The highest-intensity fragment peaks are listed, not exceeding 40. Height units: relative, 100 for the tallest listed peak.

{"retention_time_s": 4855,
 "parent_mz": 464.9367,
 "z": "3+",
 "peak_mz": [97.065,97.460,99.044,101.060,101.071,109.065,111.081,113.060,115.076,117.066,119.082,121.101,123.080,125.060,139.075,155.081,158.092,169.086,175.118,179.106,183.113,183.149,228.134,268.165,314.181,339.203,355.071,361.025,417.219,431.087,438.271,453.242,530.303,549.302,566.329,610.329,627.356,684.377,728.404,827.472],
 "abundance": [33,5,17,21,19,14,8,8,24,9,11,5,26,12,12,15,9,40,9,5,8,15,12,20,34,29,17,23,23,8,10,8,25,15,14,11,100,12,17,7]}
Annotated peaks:
  175.118 y1
  417.219 y3
  530.303 y4
  627.356 y5
  314.181 y5²⁺
  728.404 y6
  827.472 y7
  228.134 b2
  566.329 b6
  158.092 y1-NH3
  610.329 y5-NH3
  549.302 b6-NH3
  268.165 int. PGL
  339.203 int. PLQ
  438.271 int. PGLAV
  453.242 int. PLQN
  101.071 imm Q
Candidate: INPGLAVTPLQNR
Probability: 99%
Also possible: none found
Backbone bonds with an ion: 7 of 12; Protein: E1 ubiquitin-activating enzyme (CHLRE_09g386400v5, A8J1C1); Precursor neutral mass: 1391.788 Da

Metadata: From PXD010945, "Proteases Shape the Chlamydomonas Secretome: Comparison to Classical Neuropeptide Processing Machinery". The sample is from Chlamydomonas reinhardtii. Sample details: material: soluble secretome of mating gametes; extract: SDS-PAGE gel slice, tryptic digest. Protease for the digest: trypsin. The spectra were recorded on Orbitrap Fusion.